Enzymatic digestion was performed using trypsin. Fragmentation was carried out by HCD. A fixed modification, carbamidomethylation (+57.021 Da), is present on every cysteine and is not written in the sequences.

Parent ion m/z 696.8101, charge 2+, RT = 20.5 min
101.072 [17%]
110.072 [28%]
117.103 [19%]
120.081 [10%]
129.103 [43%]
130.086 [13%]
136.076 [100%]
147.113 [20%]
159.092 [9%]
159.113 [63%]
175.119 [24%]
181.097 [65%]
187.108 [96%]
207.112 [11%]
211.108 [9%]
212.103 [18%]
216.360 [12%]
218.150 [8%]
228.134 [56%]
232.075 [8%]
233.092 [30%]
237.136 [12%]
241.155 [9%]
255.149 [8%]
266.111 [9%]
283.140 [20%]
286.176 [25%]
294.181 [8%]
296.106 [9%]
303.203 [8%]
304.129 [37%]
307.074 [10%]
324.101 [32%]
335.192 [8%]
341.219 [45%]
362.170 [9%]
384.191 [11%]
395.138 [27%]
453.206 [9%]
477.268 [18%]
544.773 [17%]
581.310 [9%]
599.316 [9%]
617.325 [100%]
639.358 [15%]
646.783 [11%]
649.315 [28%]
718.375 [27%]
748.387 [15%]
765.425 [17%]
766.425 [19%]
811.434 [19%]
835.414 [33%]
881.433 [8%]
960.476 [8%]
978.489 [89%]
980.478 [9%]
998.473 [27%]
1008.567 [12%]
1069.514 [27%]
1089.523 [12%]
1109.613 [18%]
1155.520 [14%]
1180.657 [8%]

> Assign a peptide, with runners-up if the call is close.
- YCAYSVGDTSAAK	0.99

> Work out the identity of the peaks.
imm(Y)	136.076
y1-H2O	129.103
y9	835.414
b2	324.101
y7	649.315
y10	998.473
b3	395.138
y11	1069.514
y1	147.113
y5	477.268
y8	748.387
y1-NH3	130.086
a2	296.106
y2	218.150
Looks chimeric with: SVVQPYTPGQTSK (2+, m/z 696.36): b2 187.108, b3 286.176, y3 335.192, y6 617.325, y7 718.375, y8 881.433, y9 978.489